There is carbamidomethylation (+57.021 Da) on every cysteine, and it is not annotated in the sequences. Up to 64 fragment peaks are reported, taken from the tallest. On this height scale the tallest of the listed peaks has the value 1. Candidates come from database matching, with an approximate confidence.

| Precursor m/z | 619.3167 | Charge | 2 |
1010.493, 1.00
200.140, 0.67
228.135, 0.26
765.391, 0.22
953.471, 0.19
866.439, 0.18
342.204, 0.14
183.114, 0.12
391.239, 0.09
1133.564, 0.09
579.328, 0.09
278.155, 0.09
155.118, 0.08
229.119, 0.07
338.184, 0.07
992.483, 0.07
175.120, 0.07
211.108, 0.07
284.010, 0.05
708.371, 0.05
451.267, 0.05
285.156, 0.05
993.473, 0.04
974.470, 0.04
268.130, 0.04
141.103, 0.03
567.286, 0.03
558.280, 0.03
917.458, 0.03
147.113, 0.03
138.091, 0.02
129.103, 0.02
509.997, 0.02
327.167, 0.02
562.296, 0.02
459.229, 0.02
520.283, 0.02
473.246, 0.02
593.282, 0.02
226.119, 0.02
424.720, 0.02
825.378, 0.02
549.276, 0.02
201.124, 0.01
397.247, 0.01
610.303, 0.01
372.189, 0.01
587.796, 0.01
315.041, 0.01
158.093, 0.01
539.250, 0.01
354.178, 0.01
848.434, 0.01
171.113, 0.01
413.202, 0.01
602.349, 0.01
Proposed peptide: NLGSTGEQIYR (0.99)
Elemental formula: C52H84N16O19
Calculated mass: 1236.6099 Da
Precursor error: +7.3 ppm
Intensity explained: 72%
Backbone bonds with an ion: 10 of 10
Organism: Homo sapiens
Measured neutral mass: 1236.619 Da
Assigned peaks:
1010.493, 1.00 "y9"
200.140, 0.67 "a2"
228.135, 0.26 "b2"
765.391, 0.22 "y6"
953.471, 0.19 "y8"
866.439, 0.18 "y7"
342.204, 0.14 "?"
183.114, 0.12 "?"
391.239, 0.09 "?"
1133.564, 0.09 "?"
579.328, 0.09 "y4"
278.155, 0.09 "?"
155.118, 0.08 "?"
229.119, 0.07 "?"
338.184, 0.07 "y2"
992.483, 0.07 "y9-H2O"
175.120, 0.07 "y1"
211.108, 0.07 "b2-NH3"
284.010, 0.05 "?"
708.371, 0.05 "y5"
451.267, 0.05 "y3"
285.156, 0.05 "b3"
993.473, 0.04 "y9-NH3"
974.470, 0.04 "?"
268.130, 0.04 "b3-NH3"
141.103, 0.03 "?"
567.286, 0.03 "?"
558.280, 0.03 "?"
917.458, 0.03 "?"
147.113, 0.03 "?"
138.091, 0.02 "?"
129.103, 0.02 "?"
509.997, 0.02 "?"
327.167, 0.02 "?"
562.296, 0.02 "y10(2+)"
459.229, 0.02 "?"
520.283, 0.02 "?"
473.246, 0.02 "?"
593.282, 0.02 "?"
226.119, 0.02 "?"
424.720, 0.02 "y7-H2O(2+)"
825.378, 0.02 "?"
549.276, 0.02 "?"
201.124, 0.01 "?"
397.247, 0.01 "?"
610.303, 0.01 "?"
372.189, 0.01 "b4"
587.796, 0.01 "?"
315.041, 0.01 "?"
158.093, 0.01 "y1-NH3"
539.250, 0.01 "?"
354.178, 0.01 "b4-H2O"
848.434, 0.01 "y7-H2O"
171.113, 0.01 "int LG"
413.202, 0.01 "?"
602.349, 0.01 "?"

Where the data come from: Species: Homo sapiens. The spectra were recorded with HCD fragmentation.